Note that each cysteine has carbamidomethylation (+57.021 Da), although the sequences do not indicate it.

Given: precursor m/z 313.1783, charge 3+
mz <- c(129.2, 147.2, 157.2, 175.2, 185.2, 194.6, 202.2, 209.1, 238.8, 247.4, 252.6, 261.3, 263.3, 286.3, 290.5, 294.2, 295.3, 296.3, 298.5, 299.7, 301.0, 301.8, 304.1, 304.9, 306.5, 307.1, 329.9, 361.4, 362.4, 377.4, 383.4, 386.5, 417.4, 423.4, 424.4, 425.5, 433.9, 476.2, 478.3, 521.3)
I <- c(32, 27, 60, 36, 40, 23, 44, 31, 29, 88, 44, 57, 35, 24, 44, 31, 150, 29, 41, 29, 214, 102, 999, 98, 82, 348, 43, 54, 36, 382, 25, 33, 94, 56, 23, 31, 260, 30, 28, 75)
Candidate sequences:
#1 ALHQAIER, 0.98
Mods: none
Measured neutral mass: 936.513 Da
Order taken from the database: H3-A5
Fragment matches: y1 = 175.2, b2 = 185.2, a3 = 294.2, y2 = 304.1, parent-H2O^3 = 307.1, y6^2 = 377.4, y3 = 417.4, y7^2 = 433.9, b5 = 521.3

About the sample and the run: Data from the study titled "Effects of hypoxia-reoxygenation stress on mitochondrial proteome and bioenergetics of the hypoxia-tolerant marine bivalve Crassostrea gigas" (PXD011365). Taxon: Magallana gigas. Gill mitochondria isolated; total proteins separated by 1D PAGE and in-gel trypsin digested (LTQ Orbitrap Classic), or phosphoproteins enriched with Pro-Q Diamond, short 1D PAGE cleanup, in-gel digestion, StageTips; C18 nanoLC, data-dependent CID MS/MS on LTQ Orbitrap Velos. Sample conditions: material: gill mitochondria; extract: phosphoprotein-enriched mitochondrial proteins. The digesting enzyme was trypsin. Fragment tolerance: 0.5 m/z.